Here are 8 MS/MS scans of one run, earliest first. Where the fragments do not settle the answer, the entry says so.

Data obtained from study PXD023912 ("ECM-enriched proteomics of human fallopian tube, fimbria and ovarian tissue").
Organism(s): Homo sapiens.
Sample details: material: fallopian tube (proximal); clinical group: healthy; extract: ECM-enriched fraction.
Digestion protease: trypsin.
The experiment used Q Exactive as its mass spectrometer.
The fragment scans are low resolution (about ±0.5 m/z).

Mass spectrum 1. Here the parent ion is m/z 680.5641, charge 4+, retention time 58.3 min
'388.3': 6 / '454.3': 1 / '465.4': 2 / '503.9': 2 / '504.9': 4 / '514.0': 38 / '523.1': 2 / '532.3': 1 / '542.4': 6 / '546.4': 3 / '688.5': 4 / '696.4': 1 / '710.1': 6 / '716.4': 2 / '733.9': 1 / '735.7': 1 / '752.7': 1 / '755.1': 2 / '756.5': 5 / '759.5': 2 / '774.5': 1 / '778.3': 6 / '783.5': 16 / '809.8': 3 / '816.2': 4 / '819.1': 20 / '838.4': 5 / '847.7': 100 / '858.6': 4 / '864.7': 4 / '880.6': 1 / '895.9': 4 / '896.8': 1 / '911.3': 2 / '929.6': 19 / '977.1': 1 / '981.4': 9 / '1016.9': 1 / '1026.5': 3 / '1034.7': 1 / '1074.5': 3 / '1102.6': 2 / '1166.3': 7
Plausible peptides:
- GAP(ox)GDRGEP(ox)GPP(ox)GPAGFAGPP(ox)GADGQP(ox)GAK 30%
Fragment assignments:
'388.3': 6 [y4] / '454.3': 1 [unassigned] / '465.4': 2 [y10++] / '503.9': 2 [unassigned] / '504.9': 4 [unassigned] / '514.0': 38 [y11++] / '523.1': 2 [unassigned] / '532.3': 1 [unassigned] / '542.4': 6 [unassigned] / '546.4': 3 [unassigned] / '688.5': 4 [y7] / '696.4': 1 [unassigned] / '710.1': 6 [b16++] / '716.4': 2 [unassigned] / '733.9': 1 [unassigned] / '735.7': 1 [unassigned] / '752.7': 1 [unassigned] / '755.1': 2 [unassigned] / '756.5': 5 [b8] / '759.5': 2 [y8] / '774.5': 1 [unassigned] / '778.3': 6 [unassigned] / '783.5': 16 [b17++] / '809.8': 3 [unassigned] / '816.2': 4 [unassigned] / '819.1': 20 [b18++] / '838.4': 5 [b19-H2O++] / '847.7': 100 [b19++] / '858.6': 4 [unassigned] / '864.7': 4 [unassigned] / '880.6': 1 [unassigned] / '895.9': 4 [b20++] / '896.8': 1 [unassigned] / '911.3': 2 [unassigned] / '929.6': 19 [y10] / '977.1': 1 [unassigned] / '981.4': 9 [b22++] / '1016.9': 1 [unassigned] / '1026.5': 3 [y11] / '1034.7': 1 [unassigned] / '1074.5': 3 [unassigned] / '1102.6': 2 [unassigned] / '1166.3': 7 [unassigned]

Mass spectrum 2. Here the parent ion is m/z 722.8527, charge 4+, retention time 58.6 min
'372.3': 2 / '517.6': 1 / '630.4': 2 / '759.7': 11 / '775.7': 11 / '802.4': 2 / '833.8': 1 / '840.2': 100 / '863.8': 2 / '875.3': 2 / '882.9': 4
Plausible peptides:
- GDAGAP(ox)GAP(ox)GGKGDAGAP(ox)GERGPP(ox)GLAGAP(ox)GLR 30%
Fragment assignments:
'372.3': 2 [b5] / '517.6': 1 [unassigned] / '630.4': 2 [unassigned] / '759.7': 11 [y25+++] / '775.7': 11 [y16++] / '802.4': 2 [unassigned] / '833.8': 1 [unassigned] / '840.2': 100 [unassigned] / '863.8': 2 [unassigned] / '875.3': 2 [y19++] / '882.9': 4 [y30+++]

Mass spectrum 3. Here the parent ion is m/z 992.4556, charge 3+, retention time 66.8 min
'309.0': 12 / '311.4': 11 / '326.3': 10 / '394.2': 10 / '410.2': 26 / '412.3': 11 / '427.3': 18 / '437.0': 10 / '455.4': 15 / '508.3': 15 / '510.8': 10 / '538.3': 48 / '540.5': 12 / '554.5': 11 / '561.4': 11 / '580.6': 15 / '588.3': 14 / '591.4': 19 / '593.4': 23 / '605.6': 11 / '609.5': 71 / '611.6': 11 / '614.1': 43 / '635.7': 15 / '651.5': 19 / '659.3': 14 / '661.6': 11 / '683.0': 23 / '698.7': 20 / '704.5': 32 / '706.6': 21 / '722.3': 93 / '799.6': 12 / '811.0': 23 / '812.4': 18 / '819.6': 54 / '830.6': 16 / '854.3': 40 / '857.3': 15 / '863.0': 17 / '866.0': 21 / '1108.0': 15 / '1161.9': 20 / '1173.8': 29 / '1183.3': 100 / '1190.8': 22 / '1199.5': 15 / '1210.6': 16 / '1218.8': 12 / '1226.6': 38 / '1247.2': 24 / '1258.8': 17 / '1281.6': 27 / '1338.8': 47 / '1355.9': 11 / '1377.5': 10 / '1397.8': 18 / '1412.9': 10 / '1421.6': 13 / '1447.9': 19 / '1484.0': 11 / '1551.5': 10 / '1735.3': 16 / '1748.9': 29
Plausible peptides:
- GP(ox)P(ox)GAAGAP(ox)GPQGFQGPAGEP(ox)GEP(ox)GQTGPAGAR 25%
Fragment assignments:
'309.0': 12 [unassigned] / '311.4': 11 [unassigned] / '326.3': 10 [unassigned] / '394.2': 10 [b5-H2O] / '410.2': 26 [unassigned] / '412.3': 11 [b5] / '427.3': 18 [unassigned] / '437.0': 10 [unassigned] / '455.4': 15 [unassigned] / '508.3': 15 [unassigned] / '510.8': 10 [unassigned] / '538.3': 48 [unassigned] / '540.5': 12 [unassigned] / '554.5': 11 [unassigned] / '561.4': 11 [unassigned] / '580.6': 15 [unassigned] / '588.3': 14 [unassigned] / '591.4': 19 [unassigned] / '593.4': 23 [b8-H2O] / '605.6': 11 [unassigned] / '609.5': 71 [unassigned] / '611.6': 11 [unassigned] / '614.1': 43 [y13++] / '635.7': 15 [unassigned] / '651.5': 19 [unassigned] / '659.3': 14 [unassigned] / '661.6': 11 [unassigned] / '683.0': 23 [unassigned] / '698.7': 20 [b16++] / '704.5': 32 [unassigned] / '706.6': 21 [unassigned] / '722.3': 93 [unassigned] / '799.6': 12 [unassigned] / '811.0': 23 [unassigned] / '812.4': 18 [unassigned] / '819.6': 54 [y18++] / '830.6': 16 [unassigned] / '854.3': 40 [unassigned] / '857.3': 15 [unassigned] / '863.0': 17 [unassigned] / '866.0': 21 [unassigned] / '1108.0': 15 [unassigned] / '1161.9': 20 [unassigned] / '1173.8': 29 [unassigned] / '1183.3': 100 [y25++] / '1190.8': 22 [unassigned] / '1199.5': 15 [unassigned] / '1210.6': 16 [b14] / '1218.8': 12 [y26++] / '1226.6': 38 [y13] / '1247.2': 24 [y27++] / '1258.8': 17 [unassigned] / '1281.6': 27 [unassigned] / '1338.8': 47 [b15] / '1355.9': 11 [unassigned] / '1377.5': 10 [unassigned] / '1397.8': 18 [unassigned] / '1412.9': 10 [y15] / '1421.6': 13 [unassigned] / '1447.9': 19 [unassigned] / '1484.0': 11 [unassigned] / '1551.5': 10 [unassigned] / '1735.3': 16 [unassigned] / '1748.9': 29 [unassigned]

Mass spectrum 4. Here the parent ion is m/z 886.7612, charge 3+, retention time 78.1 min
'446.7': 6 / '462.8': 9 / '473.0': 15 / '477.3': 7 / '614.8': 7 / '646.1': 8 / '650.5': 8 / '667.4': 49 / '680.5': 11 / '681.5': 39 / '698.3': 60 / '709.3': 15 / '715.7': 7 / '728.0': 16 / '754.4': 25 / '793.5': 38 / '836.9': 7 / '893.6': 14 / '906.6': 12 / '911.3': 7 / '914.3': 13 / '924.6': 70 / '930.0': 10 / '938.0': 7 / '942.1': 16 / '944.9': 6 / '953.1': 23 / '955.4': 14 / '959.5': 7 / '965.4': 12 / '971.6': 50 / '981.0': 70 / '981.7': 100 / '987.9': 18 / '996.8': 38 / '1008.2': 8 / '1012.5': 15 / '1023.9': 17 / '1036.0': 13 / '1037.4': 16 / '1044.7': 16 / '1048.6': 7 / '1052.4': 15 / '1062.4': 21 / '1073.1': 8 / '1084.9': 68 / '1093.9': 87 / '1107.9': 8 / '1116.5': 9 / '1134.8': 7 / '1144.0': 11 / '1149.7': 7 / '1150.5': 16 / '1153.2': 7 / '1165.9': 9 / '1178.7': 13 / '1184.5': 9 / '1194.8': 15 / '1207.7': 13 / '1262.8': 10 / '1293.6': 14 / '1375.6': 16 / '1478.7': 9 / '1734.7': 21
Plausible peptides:
- GFPGNPGAP(ox)GSP(ox)GPAGQQGAIGSP(ox)GPAGPR 30%
Fragment assignments:
'446.7': 6 [unassigned] / '462.8': 9 [y10++] / '473.0': 15 [unassigned] / '477.3': 7 [unassigned] / '614.8': 7 [unassigned] / '646.1': 8 [unassigned] / '650.5': 8 [unassigned] / '667.4': 49 [y7] / '680.5': 11 [unassigned] / '681.5': 39 [unassigned] / '698.3': 60 [b8] / '709.3': 15 [unassigned] / '715.7': 7 [unassigned] / '728.0': 16 [unassigned] / '754.4': 25 [y8] / '793.5': 38 [unassigned] / '836.9': 7 [unassigned] / '893.6': 14 [unassigned] / '906.6': 12 [y10-H2O] / '911.3': 7 [unassigned] / '914.3': 13 [unassigned] / '924.6': 70 [unassigned] / '930.0': 10 [unassigned] / '938.0': 7 [unassigned] / '942.1': 16 [unassigned] / '944.9': 6 [unassigned] / '953.1': 23 [b22++] / '955.4': 14 [b11] / '959.5': 7 [unassigned] / '965.4': 12 [unassigned] / '971.6': 50 [unassigned] / '981.0': 70 [y22++] / '981.7': 100 [unassigned] / '987.9': 18 [b23-H2O++ or b23-NH3++] / '996.8': 38 [b23++] / '1008.2': 8 [unassigned] / '1012.5': 15 [unassigned] / '1023.9': 17 [unassigned] / '1036.0': 13 [unassigned] / '1037.4': 16 [unassigned] / '1044.7': 16 [unassigned] / '1048.6': 7 [unassigned] / '1052.4': 15 [y12] / '1062.4': 21 [unassigned] / '1073.1': 8 [unassigned] / '1084.9': 68 [unassigned] / '1093.9': 87 [y25++] / '1107.9': 8 [unassigned] / '1116.5': 9 [unassigned] / '1134.8': 7 [unassigned] / '1144.0': 11 [unassigned] / '1149.7': 7 [unassigned] / '1150.5': 16 [y26++] / '1153.2': 7 [unassigned] / '1165.9': 9 [b27++] / '1178.7': 13 [unassigned] / '1184.5': 9 [unassigned] / '1194.8': 15 [unassigned] / '1207.7': 13 [unassigned] / '1262.8': 10 [unassigned] / '1293.6': 14 [b15] / '1375.6': 16 [unassigned] / '1478.7': 9 [b17] / '1734.7': 21 [b20]

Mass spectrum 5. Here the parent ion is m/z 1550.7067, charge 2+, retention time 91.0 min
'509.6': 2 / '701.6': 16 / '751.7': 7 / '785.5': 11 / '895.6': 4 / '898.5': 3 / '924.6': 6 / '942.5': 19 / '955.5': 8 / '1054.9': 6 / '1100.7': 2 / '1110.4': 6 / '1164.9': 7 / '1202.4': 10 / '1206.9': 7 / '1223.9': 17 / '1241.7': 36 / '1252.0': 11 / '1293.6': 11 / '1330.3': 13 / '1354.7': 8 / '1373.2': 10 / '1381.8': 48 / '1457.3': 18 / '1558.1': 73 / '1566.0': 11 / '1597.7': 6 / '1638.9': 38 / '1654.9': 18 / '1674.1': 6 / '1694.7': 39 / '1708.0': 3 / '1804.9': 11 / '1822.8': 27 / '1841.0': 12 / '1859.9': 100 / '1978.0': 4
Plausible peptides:
- GLP(ox)GP(ox)P(ox)GAPGPQGFQGP(ox)PGEP(ox)GEP(ox)GASGPMGPR 25%
- GLP(ox)GP(ox)P(ox)GAPGPQGFQGPP(ox)GEP(ox)GEPGASGPM(ox)GPR 5%
- GLP(ox)GPP(ox)GAP(ox)GPQGFQGP(ox)PGEP(ox)GEPGASGPM(ox)GPR 5%
Same sequence; the site is what is uncertain.
Fragment assignments (best match):
'509.6': 2 [unassigned] / '701.6': 16 [y7] / '751.7': 7 [unassigned] / '785.5': 11 [unassigned] / '895.6': 4 [unassigned] / '898.5': 3 [unassigned] / '924.6': 6 [y10-H2O] / '942.5': 19 [y10] / '955.5': 8 [unassigned] / '1054.9': 6 [unassigned] / '1100.7': 2 [unassigned] / '1110.4': 6 [y12-H2O] / '1164.9': 7 [unassigned] / '1202.4': 10 [unassigned] / '1206.9': 7 [unassigned] / '1223.9': 17 [unassigned] / '1241.7': 36 [y13] / '1252.0': 11 [unassigned] / '1293.6': 11 [unassigned] / '1330.3': 13 [unassigned] / '1354.7': 8 [unassigned] / '1373.2': 10 [unassigned] / '1381.8': 48 [unassigned] / '1457.3': 18 [unassigned] / '1558.1': 73 [unassigned] / '1566.0': 11 [unassigned] / '1597.7': 6 [unassigned] / '1638.9': 38 [unassigned] / '1654.9': 18 [unassigned] / '1674.1': 6 [b18] / '1694.7': 39 [y18] / '1708.0': 3 [unassigned] / '1804.9': 11 [y19-H2O] / '1822.8': 27 [y19] / '1841.0': 12 [unassigned] / '1859.9': 100 [b20] / '1978.0': 4 [unassigned]

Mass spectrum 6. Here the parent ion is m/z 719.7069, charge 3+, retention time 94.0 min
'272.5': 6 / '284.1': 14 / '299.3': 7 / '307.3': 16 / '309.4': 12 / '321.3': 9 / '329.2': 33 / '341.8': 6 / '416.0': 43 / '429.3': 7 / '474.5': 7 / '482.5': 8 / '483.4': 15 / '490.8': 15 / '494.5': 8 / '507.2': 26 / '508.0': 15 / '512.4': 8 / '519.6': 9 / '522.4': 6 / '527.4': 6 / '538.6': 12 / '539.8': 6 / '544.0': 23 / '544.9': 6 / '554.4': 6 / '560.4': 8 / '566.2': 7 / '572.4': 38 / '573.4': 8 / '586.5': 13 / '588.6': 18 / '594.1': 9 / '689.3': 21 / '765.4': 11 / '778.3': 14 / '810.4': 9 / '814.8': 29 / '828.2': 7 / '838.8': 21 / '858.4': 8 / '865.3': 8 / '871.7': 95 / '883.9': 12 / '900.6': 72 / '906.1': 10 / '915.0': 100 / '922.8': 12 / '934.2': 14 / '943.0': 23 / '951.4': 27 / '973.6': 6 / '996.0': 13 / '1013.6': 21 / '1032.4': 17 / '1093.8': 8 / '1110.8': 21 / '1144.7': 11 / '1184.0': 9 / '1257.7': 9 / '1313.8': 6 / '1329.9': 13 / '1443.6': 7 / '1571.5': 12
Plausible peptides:
- GAQGPAGPAGPP(ox)GLIGEQGISGPR 55%
- GAQGPAGP(ox)AGPPGLIGEQGISGPR 10%
Same sequence; the site is what is uncertain.
Fragment assignments (best match):
'272.5': 6 [unassigned] / '284.1': 14 [unassigned] / '299.3': 7 [unassigned] / '307.3': 16 [unassigned] / '309.4': 12 [unassigned] / '321.3': 9 [unassigned] / '329.2': 33 [y3] / '341.8': 6 [unassigned] / '416.0': 43 [y4] / '429.3': 7 [unassigned] / '474.5': 7 [unassigned] / '482.5': 8 [b6] / '483.4': 15 [unassigned] / '490.8': 15 [unassigned] / '494.5': 8 [unassigned] / '507.2': 26 [y10++ or b13-H2O++] / '508.0': 15 [unassigned] / '512.4': 8 [y5-NH3] / '519.6': 9 [unassigned] / '522.4': 6 [b7-NH3] / '527.4': 6 [unassigned] / '538.6': 12 [unassigned] / '539.8': 6 [unassigned] / '544.0': 23 [unassigned] / '544.9': 6 [unassigned] / '554.4': 6 [unassigned] / '560.4': 8 [unassigned] / '566.2': 7 [unassigned] / '572.4': 38 [b14++] / '573.4': 8 [unassigned] / '586.5': 13 [y6] / '588.6': 18 [unassigned] / '594.1': 9 [unassigned] / '689.3': 21 [b9-H2O or y14-NH3++] / '765.4': 11 [unassigned] / '778.3': 14 [unassigned] / '810.4': 9 [y17++] / '814.8': 29 [b19++] / '828.2': 7 [unassigned] / '838.8': 21 [y18++] / '858.4': 8 [unassigned] / '865.3': 8 [unassigned] / '871.7': 95 [b20++] / '883.9': 12 [unassigned] / '900.6': 72 [y9] / '906.1': 10 [b21-H2O++] / '915.0': 100 [b21++] / '922.8': 12 [y20++] / '934.2': 14 [unassigned] / '943.0': 23 [unassigned] / '951.4': 27 [y21++] / '973.6': 6 [unassigned] / '996.0': 13 [unassigned] / '1013.6': 21 [y10] / '1032.4': 17 [unassigned] / '1093.8': 8 [unassigned] / '1110.8': 21 [unassigned] / '1144.7': 11 [b14] / '1184.0': 9 [unassigned] / '1257.7': 9 [b15] / '1313.8': 6 [unassigned] / '1329.9': 13 [unassigned] / '1443.6': 7 [b17] / '1571.5': 12 [unassigned]

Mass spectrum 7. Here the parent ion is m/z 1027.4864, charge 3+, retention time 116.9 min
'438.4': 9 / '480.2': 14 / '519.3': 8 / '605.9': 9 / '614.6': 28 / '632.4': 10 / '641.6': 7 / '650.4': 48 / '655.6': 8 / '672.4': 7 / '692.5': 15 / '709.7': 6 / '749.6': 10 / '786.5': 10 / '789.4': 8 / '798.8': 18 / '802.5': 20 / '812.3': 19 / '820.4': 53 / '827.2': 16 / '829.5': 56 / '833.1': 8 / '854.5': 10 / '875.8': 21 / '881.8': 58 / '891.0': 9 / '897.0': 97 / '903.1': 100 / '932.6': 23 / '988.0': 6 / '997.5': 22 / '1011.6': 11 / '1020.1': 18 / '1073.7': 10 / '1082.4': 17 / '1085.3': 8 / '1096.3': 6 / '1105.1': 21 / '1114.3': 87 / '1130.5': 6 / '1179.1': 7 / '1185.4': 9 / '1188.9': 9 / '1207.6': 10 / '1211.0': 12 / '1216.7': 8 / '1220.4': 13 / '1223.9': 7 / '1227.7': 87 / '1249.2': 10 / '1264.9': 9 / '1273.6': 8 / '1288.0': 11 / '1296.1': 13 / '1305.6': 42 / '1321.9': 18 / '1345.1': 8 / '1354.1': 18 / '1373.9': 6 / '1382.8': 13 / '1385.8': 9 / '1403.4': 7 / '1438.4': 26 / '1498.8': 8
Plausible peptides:
- GFP(ox)GPP(ox)GPDGLP(ox)GSM(ox)GPP(ox)GTPSVDHGFLVTR 70%
Fragment assignments:
'438.4': 9 [unassigned] / '480.2': 14 [unassigned] / '519.3': 8 [unassigned] / '605.9': 9 [unassigned] / '614.6': 28 [y11++] / '632.4': 10 [unassigned] / '641.6': 7 [unassigned] / '650.4': 48 [unassigned] / '655.6': 8 [unassigned] / '672.4': 7 [unassigned] / '692.5': 15 [y6] / '709.7': 6 [unassigned] / '749.6': 10 [unassigned] / '786.5': 10 [unassigned] / '789.4': 8 [y15-H2O++] / '798.8': 18 [y15++] / '802.5': 20 [unassigned] / '812.3': 19 [unassigned] / '820.4': 53 [unassigned] / '827.2': 16 [y16++] / '829.5': 56 [y7] / '833.1': 8 [y25+++] / '854.5': 10 [b9] / '875.8': 21 [unassigned] / '881.8': 58 [unassigned] / '891.0': 9 [unassigned] / '897.0': 97 [unassigned] / '903.1': 100 [y27+++] / '932.6': 23 [unassigned] / '988.0': 6 [unassigned] / '997.5': 22 [unassigned] / '1011.6': 11 [unassigned] / '1020.1': 18 [unassigned] / '1073.7': 10 [unassigned] / '1082.4': 17 [unassigned] / '1085.3': 8 [unassigned] / '1096.3': 6 [unassigned] / '1105.1': 21 [y22-H2O++] / '1114.3': 87 [y22++] / '1130.5': 6 [y10] / '1179.1': 7 [unassigned] / '1185.4': 9 [unassigned] / '1188.9': 9 [unassigned] / '1207.6': 10 [unassigned] / '1211.0': 12 [unassigned] / '1216.7': 8 [unassigned] / '1220.4': 13 [y24++] / '1223.9': 7 [b26++] / '1227.7': 87 [y11] / '1249.2': 10 [unassigned] / '1264.9': 9 [unassigned] / '1273.6': 8 [unassigned] / '1288.0': 11 [unassigned] / '1296.1': 13 [unassigned] / '1305.6': 42 [y26++] / '1321.9': 18 [unassigned] / '1345.1': 8 [unassigned] / '1354.1': 18 [unassigned] / '1373.9': 6 [unassigned] / '1382.8': 13 [unassigned] / '1385.8': 9 [y13] / '1403.4': 7 [b29++] / '1438.4': 26 [unassigned] / '1498.8': 8 [y14]

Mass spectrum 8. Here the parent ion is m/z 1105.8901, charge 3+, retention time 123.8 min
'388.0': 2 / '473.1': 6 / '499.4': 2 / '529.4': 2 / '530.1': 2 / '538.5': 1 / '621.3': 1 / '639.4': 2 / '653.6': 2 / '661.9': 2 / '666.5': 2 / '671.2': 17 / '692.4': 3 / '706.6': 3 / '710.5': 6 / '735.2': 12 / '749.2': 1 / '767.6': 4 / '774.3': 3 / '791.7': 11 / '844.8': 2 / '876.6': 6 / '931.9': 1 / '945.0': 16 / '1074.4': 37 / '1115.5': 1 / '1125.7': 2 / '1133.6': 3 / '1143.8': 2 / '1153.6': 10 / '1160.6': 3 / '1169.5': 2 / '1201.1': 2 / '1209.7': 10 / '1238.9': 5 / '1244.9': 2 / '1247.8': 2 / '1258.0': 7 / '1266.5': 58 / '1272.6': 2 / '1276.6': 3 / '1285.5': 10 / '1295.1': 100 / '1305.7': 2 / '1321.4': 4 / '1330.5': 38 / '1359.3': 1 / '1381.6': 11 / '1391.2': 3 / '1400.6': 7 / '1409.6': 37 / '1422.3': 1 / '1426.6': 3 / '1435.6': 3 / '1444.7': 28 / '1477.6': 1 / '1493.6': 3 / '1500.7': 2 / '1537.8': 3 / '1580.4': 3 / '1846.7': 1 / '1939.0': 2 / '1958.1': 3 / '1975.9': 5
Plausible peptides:
- GPSGEAGTAGP(ox)P(ox)GTP(ox)GPQGLLGAP(ox)GILGLP(ox)GSRGER 40%
Fragment assignments:
'388.0': 2 [unassigned] / '473.1': 6 [unassigned] / '499.4': 2 [unassigned] / '529.4': 2 [unassigned] / '530.1': 2 [unassigned] / '538.5': 1 [unassigned] / '621.3': 1 [unassigned] / '639.4': 2 [b8-H2O] / '653.6': 2 [unassigned] / '661.9': 2 [unassigned] / '666.5': 2 [unassigned] / '671.2': 17 [y13++] / '692.4': 3 [unassigned] / '706.6': 3 [y14++] / '710.5': 6 [unassigned] / '735.2': 12 [y15++] / '749.2': 1 [unassigned] / '767.6': 4 [unassigned] / '774.3': 3 [y7] / '791.7': 11 [y16++] / '844.8': 2 [unassigned] / '876.6': 6 [y18++] / '931.9': 1 [unassigned] / '945.0': 16 [unassigned] / '1074.4': 37 [y22++] / '1115.5': 1 [unassigned] / '1125.7': 2 [unassigned] / '1133.6': 3 [unassigned] / '1143.8': 2 [unassigned] / '1153.6': 10 [y24++ or y11-NH3] / '1160.6': 3 [unassigned] / '1169.5': 2 [b14] / '1201.1': 2 [unassigned] / '1209.7': 10 [y25++ or y12-H2O] / '1238.9': 5 [unassigned] / '1244.9': 2 [unassigned] / '1247.8': 2 [unassigned] / '1258.0': 7 [unassigned] / '1266.5': 58 [y26++] / '1272.6': 2 [unassigned] / '1276.6': 3 [unassigned] / '1285.5': 10 [y27-H2O++] / '1295.1': 100 [y27++] / '1305.7': 2 [unassigned] / '1321.4': 4 [unassigned] / '1330.5': 38 [y28++] / '1359.3': 1 [unassigned] / '1381.6': 11 [unassigned] / '1391.2': 3 [b32-H2O++] / '1400.6': 7 [unassigned] / '1409.6': 37 [y30++] / '1422.3': 1 [unassigned] / '1426.6': 3 [unassigned] / '1435.6': 3 [unassigned] / '1444.7': 28 [y31++] / '1477.6': 1 [unassigned] / '1493.6': 3 [unassigned] / '1500.7': 2 [unassigned] / '1537.8': 3 [y33++] / '1580.4': 3 [unassigned] / '1846.7': 1 [unassigned] / '1939.0': 2 [unassigned] / '1958.1': 3 [unassigned] / '1975.9': 5 [b23]